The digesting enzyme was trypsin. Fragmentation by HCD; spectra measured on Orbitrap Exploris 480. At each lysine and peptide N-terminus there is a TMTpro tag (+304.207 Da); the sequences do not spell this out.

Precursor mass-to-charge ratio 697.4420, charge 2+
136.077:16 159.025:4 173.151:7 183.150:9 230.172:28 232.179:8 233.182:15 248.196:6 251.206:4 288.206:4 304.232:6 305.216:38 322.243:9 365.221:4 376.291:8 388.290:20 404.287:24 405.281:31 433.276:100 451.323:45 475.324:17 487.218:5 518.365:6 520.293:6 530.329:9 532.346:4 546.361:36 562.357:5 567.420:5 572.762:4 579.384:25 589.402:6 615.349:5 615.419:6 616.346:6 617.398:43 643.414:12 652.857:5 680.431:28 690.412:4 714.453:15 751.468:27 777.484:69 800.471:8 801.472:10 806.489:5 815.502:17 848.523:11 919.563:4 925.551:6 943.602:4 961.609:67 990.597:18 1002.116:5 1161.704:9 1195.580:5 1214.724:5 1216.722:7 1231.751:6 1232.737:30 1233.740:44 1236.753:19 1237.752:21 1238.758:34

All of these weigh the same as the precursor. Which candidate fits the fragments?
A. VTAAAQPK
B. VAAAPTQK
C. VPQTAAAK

Candidate B: VAAAPTQK. Matching b and y ions: 3 for A, 13 for B and 4 for C.

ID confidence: high
Assignments:
| m/z | ion |
|---|---|
| 305.216 | cleaved tag |
| 376.291 | a1 |
| 404.287 | b1 |
| 451.323 | y1 |
| 475.324 | b2 |
| 518.365 | a3 |
| 546.361 | b3 |
| 562.357 | y2-NH3 |
| 579.384 | y2 |
| 589.402 | a4 |
| 617.398 | b4 |
| 680.431 | y3 |
| 714.453 | b5 |
| 777.484 | y4 |
| 815.502 | b6 |
| 848.523 | y5 |
| 919.563 | y6 |
| 925.551 | b7-H2O |
| 990.597 | y7 |